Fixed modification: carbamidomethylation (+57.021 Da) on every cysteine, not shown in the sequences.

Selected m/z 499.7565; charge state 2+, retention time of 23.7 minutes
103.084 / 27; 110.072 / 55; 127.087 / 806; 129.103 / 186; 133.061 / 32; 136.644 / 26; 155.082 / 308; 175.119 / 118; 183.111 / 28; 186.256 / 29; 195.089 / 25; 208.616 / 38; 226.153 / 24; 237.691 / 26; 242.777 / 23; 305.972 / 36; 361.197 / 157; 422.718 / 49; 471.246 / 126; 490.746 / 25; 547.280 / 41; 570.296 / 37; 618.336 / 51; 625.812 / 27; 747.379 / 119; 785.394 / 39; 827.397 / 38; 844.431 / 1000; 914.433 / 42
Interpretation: GPPEKEWR
Est. probability: 99%
Mods: none | Monoisotopic mass: 997.4981 Da | Precursor error: +0.3 ppm | Matched intensity: 79% | Backbone bonds with an ion: 6 of 7 | Source protein: Eukaryotic translation initiation factor 3 subunit A (EIF3A, Q14152) | Position in protein: 912-919 | Precursor neutral mass: 997.498 Da | Residues whose order the peaks leave open: K5-E6
Marked peaks:
103.084 / 27 <unknown>; 110.072 / 55 <unknown>; 127.087 / 806 <a2>; 129.103 / 186 <unknown>; 133.061 / 32 <unknown>; 136.644 / 26 <unknown>; 155.082 / 308 <b2>; 175.119 / 118 <y1>; 183.111 / 28 <unknown>; 186.256 / 29 <unknown>; 195.089 / 25 <unknown>; 208.616 / 38 <unknown>; 226.153 / 24 <unknown>; 237.691 / 26 <unknown>; 242.777 / 23 <unknown>; 305.972 / 36 <unknown>; 361.197 / 157 <y2>; 422.718 / 49 <y6²⁺>; 471.246 / 126 <y7²⁺>; 490.746 / 25 <p-H2O²⁺>; 547.280 / 41 <unknown>; 570.296 / 37 <unknown>; 618.336 / 51 <y4>; 625.812 / 27 <unknown>; 747.379 / 119 <y5>; 785.394 / 39 <unknown>; 827.397 / 38 <y6-NH3>; 844.431 / 1000 <y6>; 914.433 / 42 <unknown>

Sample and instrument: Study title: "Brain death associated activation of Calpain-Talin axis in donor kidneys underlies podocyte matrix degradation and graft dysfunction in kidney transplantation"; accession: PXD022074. Derived from Homo sapiens. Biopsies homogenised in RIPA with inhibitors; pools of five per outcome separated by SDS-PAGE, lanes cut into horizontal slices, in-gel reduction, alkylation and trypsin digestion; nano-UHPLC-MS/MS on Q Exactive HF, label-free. Proteolysis: trypsin. MS instrument: Q Exactive HF.